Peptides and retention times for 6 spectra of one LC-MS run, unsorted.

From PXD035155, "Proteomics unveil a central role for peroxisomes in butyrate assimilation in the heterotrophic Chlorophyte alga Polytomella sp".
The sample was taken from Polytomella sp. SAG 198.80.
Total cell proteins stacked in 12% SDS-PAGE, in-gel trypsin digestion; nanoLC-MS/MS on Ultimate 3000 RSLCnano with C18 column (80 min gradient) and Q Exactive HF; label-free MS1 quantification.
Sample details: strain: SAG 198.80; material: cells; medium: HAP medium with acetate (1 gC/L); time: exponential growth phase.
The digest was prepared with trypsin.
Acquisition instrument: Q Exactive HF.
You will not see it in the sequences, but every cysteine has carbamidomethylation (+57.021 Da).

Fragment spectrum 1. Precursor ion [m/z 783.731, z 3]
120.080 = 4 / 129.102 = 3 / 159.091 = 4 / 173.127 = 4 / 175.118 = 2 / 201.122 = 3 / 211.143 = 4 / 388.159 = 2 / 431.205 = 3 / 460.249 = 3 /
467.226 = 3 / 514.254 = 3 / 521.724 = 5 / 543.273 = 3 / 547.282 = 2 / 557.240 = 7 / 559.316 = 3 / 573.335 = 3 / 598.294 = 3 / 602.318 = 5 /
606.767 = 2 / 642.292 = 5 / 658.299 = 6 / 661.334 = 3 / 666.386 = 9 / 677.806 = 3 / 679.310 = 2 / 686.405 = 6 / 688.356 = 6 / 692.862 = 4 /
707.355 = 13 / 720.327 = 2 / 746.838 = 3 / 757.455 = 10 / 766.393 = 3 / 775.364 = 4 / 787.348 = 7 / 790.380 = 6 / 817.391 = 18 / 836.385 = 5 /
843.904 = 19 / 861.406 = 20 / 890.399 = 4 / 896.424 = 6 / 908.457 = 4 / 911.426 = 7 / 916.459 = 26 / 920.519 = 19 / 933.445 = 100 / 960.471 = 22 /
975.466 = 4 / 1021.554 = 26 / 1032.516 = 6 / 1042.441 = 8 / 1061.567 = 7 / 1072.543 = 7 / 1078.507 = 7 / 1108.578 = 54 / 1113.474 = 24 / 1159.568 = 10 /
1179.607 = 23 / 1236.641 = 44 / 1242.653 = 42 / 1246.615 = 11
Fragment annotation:
707.355 y6
836.385 y7 +E
933.445 y8 +P
467.226 y8^2+
1032.516 y9 +V
1242.653 y11 +PL
514.254 b5
661.334 b6 +F
790.380 b7 +E
861.406 b8 +A
431.205 b8^2+
960.471 b9 +V
129.102 y1-H2O
1108.578 y20-H2O^2+
211.143 internal-PL
543.273 internal-PETSK
658.299 internal-PETSKD
120.080 F immonium
First choice: DKQAAFEAVFPLVPETSKDEK (99%)
Elution time: 38.3 minutes

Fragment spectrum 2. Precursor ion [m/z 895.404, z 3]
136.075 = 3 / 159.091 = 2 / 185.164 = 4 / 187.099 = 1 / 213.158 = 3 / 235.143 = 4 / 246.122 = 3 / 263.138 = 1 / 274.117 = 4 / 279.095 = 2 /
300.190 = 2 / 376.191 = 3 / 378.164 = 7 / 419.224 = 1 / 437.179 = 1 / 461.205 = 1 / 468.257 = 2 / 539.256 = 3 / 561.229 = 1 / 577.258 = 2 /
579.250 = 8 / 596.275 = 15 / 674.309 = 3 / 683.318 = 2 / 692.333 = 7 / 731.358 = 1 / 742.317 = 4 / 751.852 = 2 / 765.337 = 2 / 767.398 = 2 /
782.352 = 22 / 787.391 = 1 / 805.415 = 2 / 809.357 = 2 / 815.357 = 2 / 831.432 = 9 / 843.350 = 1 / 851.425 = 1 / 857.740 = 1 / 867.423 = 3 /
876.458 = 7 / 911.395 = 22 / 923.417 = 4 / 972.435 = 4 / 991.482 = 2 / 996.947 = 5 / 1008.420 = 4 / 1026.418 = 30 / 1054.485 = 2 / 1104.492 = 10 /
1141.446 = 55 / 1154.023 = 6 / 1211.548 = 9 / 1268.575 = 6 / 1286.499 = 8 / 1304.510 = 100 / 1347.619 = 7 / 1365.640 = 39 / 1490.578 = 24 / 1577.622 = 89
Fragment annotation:
419.224 y4
579.250 y5 +C
805.415 y7 +II
876.458 y8 +A
991.482 y9 +D
1268.575 y12 +GGY
1365.640 y13 +P
683.318 y13^2+
751.852 y14^2+ +H
809.357 y15^2+ +D
923.417 y17^2+ +VE
1104.492 y20^2+ +TNF
1154.023 y21^2+ +V
1211.548 y22^2+ +D
263.138 b2 +VY
378.164 b3 +D
692.333 b6 +VTN
996.947 b18^2+
1347.619 y13-H2O
674.309 b6-H2O
235.143 a2
561.229 internal-PGGYDA
136.075 Y immonium
First choice: VYDVTNFVEDHPGGYDAIICNTGK (99%)
Probably mixed in: LVSWYDNEWGYSNR/2 at m/z 894.89, with b2 213.158, b3 300.190, y3 376.191, y4 539.256, y5 596.275, y6 782.352, y7 911.395
Elution time: 40.2 minutes

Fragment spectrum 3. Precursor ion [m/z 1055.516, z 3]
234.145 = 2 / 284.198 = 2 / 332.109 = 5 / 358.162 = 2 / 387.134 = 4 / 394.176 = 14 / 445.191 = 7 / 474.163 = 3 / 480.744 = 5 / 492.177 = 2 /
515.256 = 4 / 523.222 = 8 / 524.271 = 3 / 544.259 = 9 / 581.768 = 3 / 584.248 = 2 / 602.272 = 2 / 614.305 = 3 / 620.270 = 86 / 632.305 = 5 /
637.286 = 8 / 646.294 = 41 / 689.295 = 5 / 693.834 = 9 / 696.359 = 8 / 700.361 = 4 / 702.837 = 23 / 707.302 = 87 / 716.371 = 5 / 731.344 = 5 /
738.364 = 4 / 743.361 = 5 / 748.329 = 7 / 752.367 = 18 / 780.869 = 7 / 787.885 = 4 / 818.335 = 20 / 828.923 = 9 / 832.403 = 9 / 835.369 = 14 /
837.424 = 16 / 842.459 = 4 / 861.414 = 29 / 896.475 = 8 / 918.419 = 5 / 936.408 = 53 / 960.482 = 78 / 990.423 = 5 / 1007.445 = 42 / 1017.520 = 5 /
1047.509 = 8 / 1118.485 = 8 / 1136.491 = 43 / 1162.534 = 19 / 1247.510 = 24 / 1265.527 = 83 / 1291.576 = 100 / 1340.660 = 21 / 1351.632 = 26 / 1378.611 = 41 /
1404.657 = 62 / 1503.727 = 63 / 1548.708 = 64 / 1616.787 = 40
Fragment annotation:
234.145 y2 +SK
394.176 y3 +C
523.222 y4 +E
707.302 y6 +SP
835.369 y7 +Q
936.408 y8 +T
1007.445 y9 +A
1136.491 y10 +E
1265.527 y11 +E
1378.611 y12 +I
1548.708 y14 +GL
620.270 b6
748.329 b7 +Q
861.414 b8 +L
960.482 b9 +V
480.744 b9^2+
1047.509 b10 +S
1162.534 b11 +D
581.768 b11^2+
1291.576 b12 +E
646.294 b12^2+
1404.657 b13 +I
702.837 b13^2+
1503.727 b14 +V
752.367 b14^2+
837.424 b16^2+ +IG
689.295 y6-H2O
818.335 y7-NH3
990.423 y9-NH3
1118.485 y10-H2O
1247.510 y11-H2O
515.256 b10-H2O^2+
637.286 b12-H2O^2+
1340.660 b13-CH4SO
693.834 b13-H2O^2+
743.361 b14-H2O^2+
284.198 internal-IGL
332.109 internal-SDE
358.162 internal-DEI
387.134 internal-PEC
445.191 internal-SDEI
474.163 internal-SPEC
First choice: KAM[Oxidation]ESGQLVSDEIVIGLIEEATQSPECSK (99%)
Elution time: 62.1 minutes

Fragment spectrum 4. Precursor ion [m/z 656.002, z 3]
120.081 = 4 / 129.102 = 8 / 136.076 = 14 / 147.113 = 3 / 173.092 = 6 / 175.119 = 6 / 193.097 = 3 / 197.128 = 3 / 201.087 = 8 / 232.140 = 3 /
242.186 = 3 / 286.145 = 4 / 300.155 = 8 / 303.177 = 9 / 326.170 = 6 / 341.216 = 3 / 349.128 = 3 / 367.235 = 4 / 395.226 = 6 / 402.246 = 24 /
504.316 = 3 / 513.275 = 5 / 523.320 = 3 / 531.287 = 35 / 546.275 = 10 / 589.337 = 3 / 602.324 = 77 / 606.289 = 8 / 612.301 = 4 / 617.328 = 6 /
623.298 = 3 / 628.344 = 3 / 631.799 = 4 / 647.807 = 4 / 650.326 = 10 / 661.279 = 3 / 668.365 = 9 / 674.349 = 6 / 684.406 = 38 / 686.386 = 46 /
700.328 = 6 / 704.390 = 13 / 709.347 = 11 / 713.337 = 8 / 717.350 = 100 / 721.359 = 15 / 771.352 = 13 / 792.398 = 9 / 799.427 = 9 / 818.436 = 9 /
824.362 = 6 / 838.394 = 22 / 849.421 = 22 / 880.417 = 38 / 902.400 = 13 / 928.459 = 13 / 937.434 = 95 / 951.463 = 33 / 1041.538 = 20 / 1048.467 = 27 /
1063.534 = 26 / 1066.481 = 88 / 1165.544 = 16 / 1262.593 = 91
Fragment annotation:
175.119 y1 +R
232.140 y2 +G
303.177 y3 +A
402.246 y4 +V
531.287 y5 +E
602.324 y6 +A
717.350 y7 +D
880.417 y8 +Y
937.434 y9 +G
1066.481 y10 +E
1165.544 y11 +V
1262.593 y12 +P
631.799 y12^2+
713.337 y13^2+ +Y
201.087 b2 +EA
300.155 b3 +V
704.390 b6 +IKY
513.275 y5-H2O
700.328 y7-NH3
1048.467 y10-H2O
395.226 b4-H2O
523.320 b5-H2O
686.386 b6-H2O
709.347 b13-H2O^2+
173.092 a2
650.326 prec-NH3^3+
197.128 internal-PV
242.186 internal-IK
326.170 internal-PVE
504.316 internal-VIKY
661.279 internal-PVEGYD
136.076 Y immonium
First choice: EAVIKYPVEGYDAEVAGR (99%)
Elution time: 25.6 minutes

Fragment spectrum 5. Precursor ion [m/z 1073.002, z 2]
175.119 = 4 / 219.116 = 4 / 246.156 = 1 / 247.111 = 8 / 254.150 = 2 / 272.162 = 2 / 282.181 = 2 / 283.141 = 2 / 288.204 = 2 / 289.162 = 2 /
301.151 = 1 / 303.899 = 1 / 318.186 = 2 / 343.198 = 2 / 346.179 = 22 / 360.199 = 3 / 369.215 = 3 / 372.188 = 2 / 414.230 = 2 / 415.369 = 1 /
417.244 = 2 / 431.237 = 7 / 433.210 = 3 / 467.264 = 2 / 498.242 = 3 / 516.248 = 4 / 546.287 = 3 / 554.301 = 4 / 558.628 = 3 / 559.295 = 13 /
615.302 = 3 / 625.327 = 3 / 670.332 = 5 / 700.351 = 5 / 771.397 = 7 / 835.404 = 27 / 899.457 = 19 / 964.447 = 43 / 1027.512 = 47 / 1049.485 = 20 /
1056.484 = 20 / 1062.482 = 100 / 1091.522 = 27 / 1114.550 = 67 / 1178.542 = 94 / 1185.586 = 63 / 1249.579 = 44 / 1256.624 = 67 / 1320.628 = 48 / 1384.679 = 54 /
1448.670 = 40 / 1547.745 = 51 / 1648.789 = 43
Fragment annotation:
175.119 y1 +R
288.204 y2 +L
417.244 y3 +E
546.287 y4 +E
835.404 y7 +AAM[Oxidation]
1091.522 y11
1178.542 y12 +S
1249.579 y13 +A
1320.628 y14 +A
1448.670 y15 +Q
247.111 b2 +M[Oxidation]V
346.179 b3 +V
433.210 b4 +S
771.397 y7-CH4SO
899.457 y9-CH4SO
1027.512 y11-CH4SO
1114.550 y12-CH4SO
1185.586 y13-CH4SO
1256.624 y14-CH4SO
1384.679 y15-CH4SO
1547.745 y16-CH4SO
1648.789 y17-CH4SO
282.181 b3-CH4SO
369.215 b4-CH4SO
516.248 b5-H2O
219.116 a2
318.186 a3
First choice: M[Oxidation]VVSTYQAASGAGAAAM[Oxidation]EELR (99%)
Elution time: 25.1 minutes

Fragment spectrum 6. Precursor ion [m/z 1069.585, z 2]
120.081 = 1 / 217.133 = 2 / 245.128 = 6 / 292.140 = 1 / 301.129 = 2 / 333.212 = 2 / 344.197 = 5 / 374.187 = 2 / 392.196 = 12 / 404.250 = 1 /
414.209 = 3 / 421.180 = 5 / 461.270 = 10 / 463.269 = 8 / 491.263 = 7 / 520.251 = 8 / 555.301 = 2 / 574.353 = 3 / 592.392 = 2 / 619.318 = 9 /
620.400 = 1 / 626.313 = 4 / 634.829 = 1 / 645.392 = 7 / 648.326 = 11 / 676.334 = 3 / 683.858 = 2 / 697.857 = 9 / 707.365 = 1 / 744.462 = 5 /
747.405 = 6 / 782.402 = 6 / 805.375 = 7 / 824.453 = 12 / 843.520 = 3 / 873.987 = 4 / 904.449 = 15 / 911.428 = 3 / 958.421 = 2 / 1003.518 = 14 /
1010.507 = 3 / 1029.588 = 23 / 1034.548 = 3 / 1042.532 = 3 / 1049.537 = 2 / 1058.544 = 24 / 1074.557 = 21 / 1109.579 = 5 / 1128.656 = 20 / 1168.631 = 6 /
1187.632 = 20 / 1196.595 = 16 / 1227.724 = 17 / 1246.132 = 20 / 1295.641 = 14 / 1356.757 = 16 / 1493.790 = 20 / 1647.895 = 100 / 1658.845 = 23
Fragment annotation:
333.212 y3 +SVK
404.250 y4 +A
461.270 y5 +G
574.353 y6 +I
645.392 y7 +A
744.462 y8 +V
843.520 y9 +V
1029.588 y11 +GE
1128.656 y12 +V
1227.724 y13 +V
1356.757 y14 +E
1647.895 y17 +PGH
824.453 y17^2+
873.987 y18^2+ +V
245.128 b2 +FP
392.196 b3 +F
491.263 b4 +V
782.402 b7 +PGH
911.428 b8 +E
1010.507 b9 +V
1109.579 b10 +V
1295.641 b12 +GE
648.326 b12^2+
697.857 b13^2+ +V
1493.790 b14 +V
374.187 b3-H2O
217.133 a2
463.269 a4
292.140 internal-PGH
344.197 internal-PFV
421.180 internal-PGHE
520.251 internal-PGHEV
619.318 internal-PGHEVV
120.081 F immonium
First choice: FPFVPGHEVVGEVVAIGASVK (99%)
Elution time: 51.0 minutes